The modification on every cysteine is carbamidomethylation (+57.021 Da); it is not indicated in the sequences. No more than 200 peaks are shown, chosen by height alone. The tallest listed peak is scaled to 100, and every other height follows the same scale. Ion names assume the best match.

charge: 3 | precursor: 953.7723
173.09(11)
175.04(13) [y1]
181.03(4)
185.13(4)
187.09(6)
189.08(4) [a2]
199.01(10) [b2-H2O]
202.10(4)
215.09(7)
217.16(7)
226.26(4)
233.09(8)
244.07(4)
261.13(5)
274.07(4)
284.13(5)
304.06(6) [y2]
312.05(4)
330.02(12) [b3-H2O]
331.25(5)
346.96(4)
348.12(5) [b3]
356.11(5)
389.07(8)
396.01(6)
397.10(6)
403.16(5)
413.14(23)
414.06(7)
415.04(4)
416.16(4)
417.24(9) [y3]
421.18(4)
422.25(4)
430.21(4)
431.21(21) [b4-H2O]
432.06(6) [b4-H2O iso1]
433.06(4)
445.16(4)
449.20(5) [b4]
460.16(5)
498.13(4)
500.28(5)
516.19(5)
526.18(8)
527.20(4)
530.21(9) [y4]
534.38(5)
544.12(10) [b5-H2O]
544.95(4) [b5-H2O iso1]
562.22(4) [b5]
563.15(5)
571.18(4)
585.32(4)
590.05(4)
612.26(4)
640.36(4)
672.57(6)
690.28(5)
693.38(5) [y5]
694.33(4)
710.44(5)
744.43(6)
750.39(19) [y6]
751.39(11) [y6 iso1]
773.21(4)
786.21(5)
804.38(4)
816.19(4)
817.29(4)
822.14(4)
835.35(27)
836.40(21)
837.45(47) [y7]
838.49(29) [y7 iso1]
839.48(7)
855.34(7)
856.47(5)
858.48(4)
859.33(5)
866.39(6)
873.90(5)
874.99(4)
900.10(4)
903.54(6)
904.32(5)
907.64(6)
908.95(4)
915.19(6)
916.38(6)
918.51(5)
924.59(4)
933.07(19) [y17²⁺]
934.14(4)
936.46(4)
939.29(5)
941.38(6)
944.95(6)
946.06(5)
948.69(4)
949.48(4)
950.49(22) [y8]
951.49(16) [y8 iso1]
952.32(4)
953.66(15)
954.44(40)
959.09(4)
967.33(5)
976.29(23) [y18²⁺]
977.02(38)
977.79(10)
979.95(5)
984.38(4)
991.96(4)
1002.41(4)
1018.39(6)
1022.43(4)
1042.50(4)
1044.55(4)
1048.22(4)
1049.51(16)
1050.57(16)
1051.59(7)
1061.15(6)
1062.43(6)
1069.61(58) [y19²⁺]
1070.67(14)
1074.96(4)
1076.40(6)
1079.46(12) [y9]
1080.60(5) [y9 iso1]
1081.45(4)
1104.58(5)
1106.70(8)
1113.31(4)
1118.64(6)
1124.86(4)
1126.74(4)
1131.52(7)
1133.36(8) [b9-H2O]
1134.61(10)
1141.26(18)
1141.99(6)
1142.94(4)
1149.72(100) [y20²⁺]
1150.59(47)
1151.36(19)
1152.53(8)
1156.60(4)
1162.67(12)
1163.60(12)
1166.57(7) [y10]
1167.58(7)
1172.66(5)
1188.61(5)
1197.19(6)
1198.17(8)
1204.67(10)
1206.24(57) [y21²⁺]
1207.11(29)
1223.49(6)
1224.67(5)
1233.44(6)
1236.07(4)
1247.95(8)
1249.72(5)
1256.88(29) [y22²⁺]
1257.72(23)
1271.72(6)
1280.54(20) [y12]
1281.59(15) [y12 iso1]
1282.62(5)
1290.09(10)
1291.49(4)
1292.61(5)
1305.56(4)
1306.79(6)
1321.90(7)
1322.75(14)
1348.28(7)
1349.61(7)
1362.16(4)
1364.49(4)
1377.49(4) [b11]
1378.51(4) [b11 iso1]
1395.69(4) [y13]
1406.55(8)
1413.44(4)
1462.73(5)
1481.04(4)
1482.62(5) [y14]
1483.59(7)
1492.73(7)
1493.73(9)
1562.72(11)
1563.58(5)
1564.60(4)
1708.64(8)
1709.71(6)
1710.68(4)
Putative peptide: ESMTLCWSRPESDGGSEISGYIIER
Certainty: 0.99
Modifications: only the fixed ones
Chemical formula: C120H187N33O44S2
Calculated mass: 2858.2851 Da
Precursor mass error: +3.5 ppm
Bonds covered: 19 of 24
Species: Homo sapiens
Precursor neutral mass: 2858.295 Da
Residues whose order the peaks leave open: E1-M3, R9-E11

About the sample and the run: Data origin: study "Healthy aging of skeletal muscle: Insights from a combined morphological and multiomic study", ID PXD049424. organism=Homo sapiens. Sample conditions: material: skeletal muscle biopsy; clinical group: healthy (no neuromuscular disorder); extract: whole tissue protein lysate, tryptic digest. The protease used was trypsin. MS instrument: Orbitrap Fusion Lumos | fragmentation: HCD. The fragment scans are low resolution (about ±0.5 m/z).